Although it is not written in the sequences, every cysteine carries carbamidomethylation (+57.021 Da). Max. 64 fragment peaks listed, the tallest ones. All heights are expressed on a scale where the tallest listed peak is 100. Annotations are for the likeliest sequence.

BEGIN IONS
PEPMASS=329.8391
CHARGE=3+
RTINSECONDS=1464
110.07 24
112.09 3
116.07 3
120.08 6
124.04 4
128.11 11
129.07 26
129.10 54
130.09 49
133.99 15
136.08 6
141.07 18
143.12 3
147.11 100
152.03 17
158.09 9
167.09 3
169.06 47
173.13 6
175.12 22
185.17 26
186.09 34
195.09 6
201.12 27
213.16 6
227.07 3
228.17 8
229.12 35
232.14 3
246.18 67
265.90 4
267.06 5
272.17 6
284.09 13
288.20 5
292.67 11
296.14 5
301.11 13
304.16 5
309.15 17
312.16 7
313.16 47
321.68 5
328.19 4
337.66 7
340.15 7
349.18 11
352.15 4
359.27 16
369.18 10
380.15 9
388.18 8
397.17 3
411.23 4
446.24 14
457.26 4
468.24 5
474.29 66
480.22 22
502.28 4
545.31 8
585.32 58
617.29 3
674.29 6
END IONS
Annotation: 110.07 [imm(H)], 112.09 [imm(R-17)], 158.09 [y1-17], 175.12 [y1], 185.17 [a2], 213.16 [b2], 309.15 [y5(2+)], 337.66 [y6(2+)], 349.18 [y3], 388.18 [y7(2+)], 480.22 [y4], 617.29 [y5], 674.29 [y6]
Candidate peptides: {"LVTGHMSSR": "99%"}
Mods: none; Molecular formula: C40H70N14O13S; Bond coverage: 6 of 8; From protein: Protein FAM98A (A0A8R2R9G0); Protein's organism: Bombyx mori; Measured neutral mass: 986.495 Da; Order not fixed by the main ion series: L1-V2

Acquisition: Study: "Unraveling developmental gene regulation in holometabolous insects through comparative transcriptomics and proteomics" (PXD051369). Source species: Bombyx mori. Sample details: material: whole animal; time: egg, freshly laid (white); stage: egg. The enzyme used for digestion was trypsin. These are HCD spectra acquired on Orbitrap Exploris 480.